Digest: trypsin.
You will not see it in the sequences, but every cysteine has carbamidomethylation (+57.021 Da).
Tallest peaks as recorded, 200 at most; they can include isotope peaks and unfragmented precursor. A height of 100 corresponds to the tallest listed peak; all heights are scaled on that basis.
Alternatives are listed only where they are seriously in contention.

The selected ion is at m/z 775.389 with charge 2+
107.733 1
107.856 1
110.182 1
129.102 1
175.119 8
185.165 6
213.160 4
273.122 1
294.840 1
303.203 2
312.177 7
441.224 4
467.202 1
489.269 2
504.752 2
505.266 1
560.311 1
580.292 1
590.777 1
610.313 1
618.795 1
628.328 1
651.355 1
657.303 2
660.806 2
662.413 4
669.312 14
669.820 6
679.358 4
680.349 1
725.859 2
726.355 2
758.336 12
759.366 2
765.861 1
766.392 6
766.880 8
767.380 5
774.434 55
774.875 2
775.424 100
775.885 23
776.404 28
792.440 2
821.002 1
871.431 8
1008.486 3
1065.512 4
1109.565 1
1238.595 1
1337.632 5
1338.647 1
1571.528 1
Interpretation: VITGNGHITTDEHR
Assignment confidence: 99%
Chemical formula: C64H104N22O23
Calculated mass: 1548.7645 Da
Share of listed intensity explained: 32%
Cleavages seen: 11 of 13
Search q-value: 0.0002
Residues whose order the peaks leave open: G4-N5, T10-D11
Fragment annotation:
y(12)++ 669.312
y(6) 758.336
y(1) 175.119
y(7) 871.431
precursor-NH3++ 766.880
y(2) 312.177
a(2) 185.165
precursor-H2O++ 766.392
y(12) 1337.632
precursor-NH3++ isotope 767.380
b(7) 679.358
y(9) 1065.512
y(3) 441.224
b(2) 213.160
y(8) 1008.486
y(12)-NH3++ 660.806
b(8) 792.440
y(13)++ isotope 726.355
y(8)++ 504.752
y(13)++ 725.859
y(5) 657.303
b(11) 1109.565
b(12) 1238.595
y(11)++ 618.795
int TGN 273.122
y(12) isotope 1338.647